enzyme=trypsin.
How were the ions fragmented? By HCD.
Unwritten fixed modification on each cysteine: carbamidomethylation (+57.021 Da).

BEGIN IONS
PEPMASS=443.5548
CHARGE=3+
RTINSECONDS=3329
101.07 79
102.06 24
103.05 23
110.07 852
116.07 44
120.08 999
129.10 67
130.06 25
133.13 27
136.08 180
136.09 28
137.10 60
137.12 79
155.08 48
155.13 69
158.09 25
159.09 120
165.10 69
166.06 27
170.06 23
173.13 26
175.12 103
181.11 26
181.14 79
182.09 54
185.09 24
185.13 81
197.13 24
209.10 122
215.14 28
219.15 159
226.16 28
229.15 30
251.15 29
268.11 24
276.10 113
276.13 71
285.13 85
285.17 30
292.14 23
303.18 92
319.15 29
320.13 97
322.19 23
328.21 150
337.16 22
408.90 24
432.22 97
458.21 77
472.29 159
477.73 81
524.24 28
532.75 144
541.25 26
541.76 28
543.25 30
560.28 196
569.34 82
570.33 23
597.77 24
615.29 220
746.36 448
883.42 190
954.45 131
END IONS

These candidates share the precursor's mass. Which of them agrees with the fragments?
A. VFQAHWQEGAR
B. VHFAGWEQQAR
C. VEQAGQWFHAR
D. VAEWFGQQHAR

Selected: A, VFQAHWQEGAR. Number of matched b and y ions: 10 for A, 2 for B, 2 for C and 2 for D.

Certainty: 0.99
Identified fragments: 120.08: immonium F; 110.07: immonium H; 746.36: y6; 615.29: y10^2; 560.28: y5; 883.42: y7; 219.15: a2; 532.75: y9-H2O^2; 954.45: y8; 209.10: int AH; 159.09: immonium W; 175.12: y1; 432.22: y4; 303.18: y3; 477.73: y8^2; 101.07: immonium Q; 276.13: int FQ; 285.17: y3-H2O; 543.25: y5-NH3; 541.76: y9^2; 181.11: int AH-CO; 158.09: y1-NH3; 102.06: immonium E; 337.16: int QAH